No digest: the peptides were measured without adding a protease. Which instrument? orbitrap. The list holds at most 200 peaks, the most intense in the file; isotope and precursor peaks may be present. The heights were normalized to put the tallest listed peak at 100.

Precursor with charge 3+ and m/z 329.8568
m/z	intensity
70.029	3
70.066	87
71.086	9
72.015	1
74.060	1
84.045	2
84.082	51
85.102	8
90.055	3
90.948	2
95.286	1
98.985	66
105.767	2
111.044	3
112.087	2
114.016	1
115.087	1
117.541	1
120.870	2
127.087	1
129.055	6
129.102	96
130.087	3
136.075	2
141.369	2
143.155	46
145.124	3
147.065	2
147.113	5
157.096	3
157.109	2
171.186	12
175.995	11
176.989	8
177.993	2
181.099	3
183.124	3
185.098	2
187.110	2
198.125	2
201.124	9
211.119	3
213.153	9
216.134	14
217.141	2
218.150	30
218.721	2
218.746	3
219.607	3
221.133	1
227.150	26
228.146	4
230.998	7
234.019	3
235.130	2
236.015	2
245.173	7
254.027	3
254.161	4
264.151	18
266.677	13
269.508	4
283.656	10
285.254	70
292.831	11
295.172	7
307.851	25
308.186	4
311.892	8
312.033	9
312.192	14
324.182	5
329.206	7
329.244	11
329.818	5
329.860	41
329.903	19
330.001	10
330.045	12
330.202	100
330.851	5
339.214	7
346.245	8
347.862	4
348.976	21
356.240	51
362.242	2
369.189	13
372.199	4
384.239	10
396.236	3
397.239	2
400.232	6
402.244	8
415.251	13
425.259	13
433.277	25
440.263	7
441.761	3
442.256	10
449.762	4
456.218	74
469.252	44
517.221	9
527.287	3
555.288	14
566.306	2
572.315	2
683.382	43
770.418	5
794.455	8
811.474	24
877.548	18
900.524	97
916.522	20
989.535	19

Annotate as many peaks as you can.
- imm(P), 70.066
- imm(K-NH3), 84.082
- y1, 90.055
- imm(R-NH3), 112.087
- a2, 157.096
- y2-NH3, 201.124
- y4^2, 217.141
- y2, 218.150
- b4-H2O^2, 219.607
- y5^2, 266.677
- prec-NH3^3, 324.182
- prec^3, 329.860
- y3, 346.245
- int PRD, 369.189
- y7^2, 402.244
- y4, 433.277
- y8-H2O^2, 441.761
- y8-NH3^2, 442.256
- b8^2, 449.762
- b4, 456.218
- b5, 555.288
- int PRDVSK, 683.382
- b7, 770.418
- y8, 900.524

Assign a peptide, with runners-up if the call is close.
SPRDVSKKA (prob. 99%)

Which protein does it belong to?
U2 snRNP-associated SURP motif-containing protein (U2SURP, O15042), residues 974 to 982.

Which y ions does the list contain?
y1, y2, y3, y4, y5, y7 and y8.

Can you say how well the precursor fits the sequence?
m/z calculated: 329.8576. Resulting error: -2.3 ppm.

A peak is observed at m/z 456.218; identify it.
m/z 456.218 is due to b4, that is, the first 4 residues (SPRD), charge 1+.